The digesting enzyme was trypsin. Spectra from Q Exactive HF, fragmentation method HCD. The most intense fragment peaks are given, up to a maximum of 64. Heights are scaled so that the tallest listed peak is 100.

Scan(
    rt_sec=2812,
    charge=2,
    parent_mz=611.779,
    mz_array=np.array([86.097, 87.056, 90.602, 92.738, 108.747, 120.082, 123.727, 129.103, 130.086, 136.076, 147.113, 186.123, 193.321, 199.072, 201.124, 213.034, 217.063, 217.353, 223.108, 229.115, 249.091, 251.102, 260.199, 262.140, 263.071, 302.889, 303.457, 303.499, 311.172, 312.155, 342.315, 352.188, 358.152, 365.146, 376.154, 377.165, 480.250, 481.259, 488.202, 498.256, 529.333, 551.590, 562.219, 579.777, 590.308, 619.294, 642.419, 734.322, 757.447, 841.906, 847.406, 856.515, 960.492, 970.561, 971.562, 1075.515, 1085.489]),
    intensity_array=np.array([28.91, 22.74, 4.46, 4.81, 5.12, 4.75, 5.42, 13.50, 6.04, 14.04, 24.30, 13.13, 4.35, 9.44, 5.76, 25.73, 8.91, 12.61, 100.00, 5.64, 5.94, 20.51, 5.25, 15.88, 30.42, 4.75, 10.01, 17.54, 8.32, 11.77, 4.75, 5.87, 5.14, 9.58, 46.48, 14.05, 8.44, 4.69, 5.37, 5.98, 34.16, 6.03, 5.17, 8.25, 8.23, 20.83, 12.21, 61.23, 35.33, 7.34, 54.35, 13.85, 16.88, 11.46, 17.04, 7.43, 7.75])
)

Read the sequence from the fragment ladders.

The neutral mass is 1221.543 Da for the 2+ precursor at m/z 611.779.

y-ion series, C-terminus onward, starting at 19.018 (water plus a proton):
y1 147.113: +128.095 = K
y2 262.140: +115.027 = D
y3 377.165: +115.025 = D
y5 619.294: +242.129 = possibly E + L/I, or K + N (order not shown)
y6 734.322: +115.028 = D
y7 847.406: +113.084 = L/I
y8 960.492: +113.086 = L/I
y9 1075.515: +115.023 = D
Subtracting the last y ion from MH+: 147.04 = M(+15.99)

b ions: N-terminus first, starting mass one proton (1.007):
b2 263.071: +262.064 = possibly D + M(+15.99), or M + M (order not shown)
b3 376.154: +113.083 = L/I

So far the sequence reads M[Oxidation]DLLD[242.129]DDK, with masses in place of the unread parts. Leu and Ile weigh the same, so both are written L.

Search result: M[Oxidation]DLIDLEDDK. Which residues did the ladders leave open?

LE accounts for the 242.129 gap (calc. 242.127).
Its calculated mass is 1221.543 Da, and the precursor gives 1221.543.

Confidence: 99%
What each peak is:
* 147.113 = y1 +K
* 262.140 = y2 +D
* 377.165 = y3 +D
* 619.294 = y5 +LE
* 734.322 = y6 +D
* 847.406 = y7 +I
* 960.492 = y8 +L
* 1075.515 = y9 +D
* 263.071 = b2 +M[Oxidation]D
* 376.154 = b3 +L
* 129.103 = y1-18
* 130.086 = y1-17
* 488.202 = y4-18
* 199.072 = b2-64
* 312.155 = b3-64
* 579.777 = prec-64^2
* 86.097 = imm L/I